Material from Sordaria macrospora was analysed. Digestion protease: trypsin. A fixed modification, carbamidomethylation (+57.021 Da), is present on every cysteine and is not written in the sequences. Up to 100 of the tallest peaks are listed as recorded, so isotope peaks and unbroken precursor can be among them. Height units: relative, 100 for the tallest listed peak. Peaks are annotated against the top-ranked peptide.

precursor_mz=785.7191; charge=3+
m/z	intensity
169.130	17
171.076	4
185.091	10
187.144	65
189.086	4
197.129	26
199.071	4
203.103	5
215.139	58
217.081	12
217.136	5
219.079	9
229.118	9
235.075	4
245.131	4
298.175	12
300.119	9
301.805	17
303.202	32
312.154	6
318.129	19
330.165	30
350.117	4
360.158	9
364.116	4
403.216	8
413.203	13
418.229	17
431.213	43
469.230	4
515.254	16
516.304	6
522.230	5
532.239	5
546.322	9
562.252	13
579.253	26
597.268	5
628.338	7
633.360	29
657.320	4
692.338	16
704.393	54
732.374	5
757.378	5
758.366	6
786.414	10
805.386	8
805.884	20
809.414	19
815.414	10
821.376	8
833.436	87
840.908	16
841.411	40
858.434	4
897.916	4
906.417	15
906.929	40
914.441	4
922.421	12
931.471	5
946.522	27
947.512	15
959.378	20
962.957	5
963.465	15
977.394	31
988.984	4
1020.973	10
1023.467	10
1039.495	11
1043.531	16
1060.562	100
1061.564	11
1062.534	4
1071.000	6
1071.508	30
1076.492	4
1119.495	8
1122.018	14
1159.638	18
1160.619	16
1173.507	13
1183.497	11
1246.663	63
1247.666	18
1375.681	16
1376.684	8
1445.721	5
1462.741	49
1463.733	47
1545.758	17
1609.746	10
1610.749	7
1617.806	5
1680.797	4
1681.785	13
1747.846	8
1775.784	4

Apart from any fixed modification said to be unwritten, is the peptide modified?
Yes. Mods: oxidation on M8.

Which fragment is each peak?
mz,ion
303.202,y3 +GVK
418.229,y4 +D
546.322,y5 +K
633.360,y6 +S
704.393,y7 +A
833.436,y8 +E
946.522,y9 +I
1060.562,y10 +N
1159.638,y11 +V
1246.663,y12 +S
1375.681,y13 +E
1462.741,y14 +S
1609.746,y15 +M[+15.9949]
805.386,y15++
1680.797,y16 +A
840.908,y16++
906.417,y17++ +M
962.957,y18++ +L
1071.000,y20++ +TD
215.139,b2 +IT
431.213,b4 +TD
815.414,y8-H2O
1043.531,y10-NH3
1445.721,y14-NH3
1747.846,y17-CH4SO
897.916,y17-NH3++
197.129,b2-H2O
298.175,b3-H2O
413.203,b4-H2O
657.320,b6-H2O
187.144,a2
403.216,a4
185.091,int(TT-H2O)
189.086,int(TD-CO)
199.071,int(TD-H2O)
203.103,int(TT)
217.081,int(TD)
217.136,int(LM-CO)
219.079,int(AM[+15.9949])
229.118,int(DL)
235.075,int(M[+15.9949]S)
245.131,int(LM)
300.119,int(TTD-H2O)
312.154,int(TDL-H2O)
318.129,int(TTD)
330.165,int(TDL)
350.117,int(MAM[+15.9949])
360.158,int(DLM)
364.116,int(M[+15.9949]SE)
1061.564,y10 13C
1247.666,y12 13C
1376.684,y13 13C
1463.733,y14 13C
1610.749,y15 13C

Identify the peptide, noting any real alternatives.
{"ITTDLMAM[+15.9949]SESVNIEASKDGVK": "firm"}